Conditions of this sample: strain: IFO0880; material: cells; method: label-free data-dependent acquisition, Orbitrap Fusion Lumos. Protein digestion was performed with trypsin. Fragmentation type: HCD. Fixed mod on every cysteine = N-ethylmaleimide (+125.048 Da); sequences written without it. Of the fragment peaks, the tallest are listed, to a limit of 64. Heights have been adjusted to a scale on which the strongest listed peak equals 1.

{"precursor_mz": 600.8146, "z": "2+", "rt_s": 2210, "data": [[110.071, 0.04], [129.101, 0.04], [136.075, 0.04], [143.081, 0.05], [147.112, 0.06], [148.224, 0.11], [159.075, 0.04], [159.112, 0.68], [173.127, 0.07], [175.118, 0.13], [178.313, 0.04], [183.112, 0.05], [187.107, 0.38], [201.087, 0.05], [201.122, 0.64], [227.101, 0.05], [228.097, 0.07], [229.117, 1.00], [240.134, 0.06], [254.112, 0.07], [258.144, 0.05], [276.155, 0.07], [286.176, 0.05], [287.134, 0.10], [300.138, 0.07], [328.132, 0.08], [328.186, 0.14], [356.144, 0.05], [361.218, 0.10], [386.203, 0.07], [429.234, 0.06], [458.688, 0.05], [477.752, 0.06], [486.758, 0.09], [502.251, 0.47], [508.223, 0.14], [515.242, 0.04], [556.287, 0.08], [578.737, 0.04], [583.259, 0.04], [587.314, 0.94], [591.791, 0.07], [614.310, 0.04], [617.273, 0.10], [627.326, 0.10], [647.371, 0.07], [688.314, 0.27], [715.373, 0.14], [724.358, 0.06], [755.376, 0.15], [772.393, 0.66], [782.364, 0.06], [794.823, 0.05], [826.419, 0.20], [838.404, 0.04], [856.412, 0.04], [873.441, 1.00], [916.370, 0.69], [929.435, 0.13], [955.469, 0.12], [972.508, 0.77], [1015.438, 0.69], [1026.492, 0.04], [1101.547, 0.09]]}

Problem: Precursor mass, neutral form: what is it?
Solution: From (m/z − 1.00728) × 2 we get 1199.615 Da.

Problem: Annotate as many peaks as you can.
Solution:
- int(TG), 159.075
- int(SV-28), 159.112
- y1, 175.118
- int(SV), 187.107
- a2, 201.122
- int(PE), 227.101
- b2, 229.117
- int(VTG-18), 240.134
- int(VTG), 258.144
- int(TGQ), 287.134
- b3, 328.186
- y3, 361.218
- int(VTGQ), 386.203
- b4, 429.234
- y9-18^2, 477.752
- y9^2, 486.758
- y5, 587.314
- b6, 614.310
- y6, 715.373
- y7, 772.393
- y8-17, 856.412
- y8, 873.441
- y9, 972.508
- y10, 1101.547

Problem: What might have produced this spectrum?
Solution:
1. VEVTGQPESVR [firm]

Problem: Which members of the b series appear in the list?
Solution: b2, b3, b4 and b6.

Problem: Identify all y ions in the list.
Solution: y1, y3, y5, y6, y7, y8, y9 and y10.